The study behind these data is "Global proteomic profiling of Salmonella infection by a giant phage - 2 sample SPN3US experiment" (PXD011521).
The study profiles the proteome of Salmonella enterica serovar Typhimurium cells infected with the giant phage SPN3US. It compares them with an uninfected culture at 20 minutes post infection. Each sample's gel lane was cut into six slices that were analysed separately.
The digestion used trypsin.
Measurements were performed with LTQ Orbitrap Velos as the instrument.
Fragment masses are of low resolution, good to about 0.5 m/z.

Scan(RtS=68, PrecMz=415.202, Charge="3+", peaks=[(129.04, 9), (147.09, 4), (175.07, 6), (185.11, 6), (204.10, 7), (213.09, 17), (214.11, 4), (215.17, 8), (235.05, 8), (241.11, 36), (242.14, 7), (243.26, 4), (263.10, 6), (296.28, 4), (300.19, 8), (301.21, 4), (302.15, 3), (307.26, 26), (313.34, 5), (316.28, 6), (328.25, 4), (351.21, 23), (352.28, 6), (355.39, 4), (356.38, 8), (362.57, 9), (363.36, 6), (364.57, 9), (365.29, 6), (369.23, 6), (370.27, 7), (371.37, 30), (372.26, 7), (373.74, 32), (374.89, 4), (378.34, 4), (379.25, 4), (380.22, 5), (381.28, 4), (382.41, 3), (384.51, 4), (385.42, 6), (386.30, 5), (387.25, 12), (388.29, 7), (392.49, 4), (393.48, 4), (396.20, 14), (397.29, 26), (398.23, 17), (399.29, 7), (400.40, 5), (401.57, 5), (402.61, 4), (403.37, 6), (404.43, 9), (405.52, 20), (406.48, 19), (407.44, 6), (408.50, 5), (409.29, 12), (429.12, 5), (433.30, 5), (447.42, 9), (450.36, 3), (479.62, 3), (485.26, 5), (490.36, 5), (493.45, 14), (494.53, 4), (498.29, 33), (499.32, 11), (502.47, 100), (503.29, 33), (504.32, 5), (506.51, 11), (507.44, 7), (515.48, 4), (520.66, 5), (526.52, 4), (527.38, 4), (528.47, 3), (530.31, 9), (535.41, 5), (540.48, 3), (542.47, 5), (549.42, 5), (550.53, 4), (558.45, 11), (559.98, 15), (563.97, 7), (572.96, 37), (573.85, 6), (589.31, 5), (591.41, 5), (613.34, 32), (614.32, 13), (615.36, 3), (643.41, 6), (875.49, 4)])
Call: [Delta:H(2)C(2)]-VDFDKDFFGK (80%); else anything else (20%)
Annotation:
  502.47 y8(2+)
  241.11 b2
  498.29 y4
  613.34 y5
  373.74 b6(2+) or y9(3+)
  371.37 y6(2+)
  307.26 y5(2+) or b5-H2O(2+)
  351.21 y3
  213.09 a2
  559.98 y9(2+)
  493.45 y8-H2O(2+)
  614.32 y5+i
  409.29 p-H2O(3+)
  499.32 y4+i
  447.42 b7(2+)
  129.04 y1-H2O
  204.10 y2
  352.28 y3+i
  485.26 b4-H2O
  147.09 y1